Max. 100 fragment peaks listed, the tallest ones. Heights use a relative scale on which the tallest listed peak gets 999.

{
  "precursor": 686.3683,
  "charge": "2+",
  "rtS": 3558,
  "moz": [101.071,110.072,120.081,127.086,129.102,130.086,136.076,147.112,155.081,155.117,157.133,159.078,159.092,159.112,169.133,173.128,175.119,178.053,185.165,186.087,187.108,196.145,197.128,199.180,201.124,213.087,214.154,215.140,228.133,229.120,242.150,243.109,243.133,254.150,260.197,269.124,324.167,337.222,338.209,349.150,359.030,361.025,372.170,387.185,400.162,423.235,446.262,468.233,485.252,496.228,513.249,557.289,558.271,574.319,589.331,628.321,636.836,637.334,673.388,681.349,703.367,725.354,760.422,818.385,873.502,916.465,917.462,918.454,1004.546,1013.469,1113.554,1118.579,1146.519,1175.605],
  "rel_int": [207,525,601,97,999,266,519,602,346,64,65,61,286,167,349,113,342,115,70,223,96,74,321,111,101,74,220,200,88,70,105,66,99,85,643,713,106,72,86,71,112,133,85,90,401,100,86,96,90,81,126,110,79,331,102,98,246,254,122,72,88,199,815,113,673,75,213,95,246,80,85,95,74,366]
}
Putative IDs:
1. VPGNMISVQADLK | 0.99
Mods: none
Formula: C59H102N16O19S
Error: -0.5 ppm
Intensity explained: 53%
Bond coverage: 11 of 12
Source protein: VWFD domain-containing protein (DPMN_057009, A0A9D4HU52)
Residues: 196-208
Measured neutral mass: 1370.722 Da
Stretches of unproven order: A10-D11
What each peak is: 129.102 = y1-H2O | 760.422 = y7 | 269.124 = internal-PGN | 873.502 = y8 | 260.197 = y2 | 147.112 = y1 | 400.162 = internal-PGNM | 1175.605 = y11 | 169.133 = a2 | 574.319 = y5 | 197.128 = b2 | 130.086 = y1-NH3 | 637.334 = y12++ isotope | 636.836 = y12++ | 1004.546 = y9 | 101.071 = imm(Q) | 513.249 = internal-PGNMI | 673.388 = y6 | 557.289 = y5-NH3 | 628.321 = y12-NH3++ | 1118.579 = y10 | 446.262 = y4 | 254.150 = b3

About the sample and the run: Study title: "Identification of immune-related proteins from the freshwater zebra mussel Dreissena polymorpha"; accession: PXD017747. The sample derives from Dreissena polymorpha. Digestion was done with trypsin. MS used: Q Exactive HF.